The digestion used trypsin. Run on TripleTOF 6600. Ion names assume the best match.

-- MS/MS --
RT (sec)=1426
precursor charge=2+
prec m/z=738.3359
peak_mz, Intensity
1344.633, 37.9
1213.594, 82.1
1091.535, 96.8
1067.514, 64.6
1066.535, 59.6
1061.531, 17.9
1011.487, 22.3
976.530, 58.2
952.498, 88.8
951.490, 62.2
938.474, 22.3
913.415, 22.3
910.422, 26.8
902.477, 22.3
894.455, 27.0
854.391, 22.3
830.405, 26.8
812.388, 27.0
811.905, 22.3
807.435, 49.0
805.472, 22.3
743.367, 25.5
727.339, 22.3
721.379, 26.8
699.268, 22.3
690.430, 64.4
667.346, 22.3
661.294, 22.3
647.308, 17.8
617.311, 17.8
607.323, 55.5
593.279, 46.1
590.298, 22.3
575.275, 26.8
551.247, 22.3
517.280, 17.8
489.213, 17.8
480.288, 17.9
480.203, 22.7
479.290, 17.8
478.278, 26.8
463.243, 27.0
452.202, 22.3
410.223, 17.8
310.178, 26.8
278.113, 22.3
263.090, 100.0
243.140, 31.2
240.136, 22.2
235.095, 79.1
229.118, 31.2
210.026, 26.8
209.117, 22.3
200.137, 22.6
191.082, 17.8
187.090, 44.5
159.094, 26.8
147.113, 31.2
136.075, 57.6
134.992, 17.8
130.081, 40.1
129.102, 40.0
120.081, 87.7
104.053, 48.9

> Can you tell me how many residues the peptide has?
Its length is 13 residues.

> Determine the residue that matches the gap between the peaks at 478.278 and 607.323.
Between the peaks lies a gap of 129.045, matching glutamate (E), for which the residue mass is 129.043.

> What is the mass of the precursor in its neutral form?
1474.657 Da [(m/z − 1.00728) × 2].

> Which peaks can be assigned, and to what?
104.053 imm. M, 120.081 imm. F, 235.095 a2, 263.090 b2, 478.278 y4, 590.298 y5-NH3, 607.323 y5, 807.435 y7, 894.455 y8, 951.490 y9, 1066.535 y10, 1213.594 y11, 1344.633 y12

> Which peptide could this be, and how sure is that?
MMFDGSSIEGFVR (firm, 99%)

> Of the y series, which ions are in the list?
y4, y5, y7, y8, y9, y10, y11 and y12.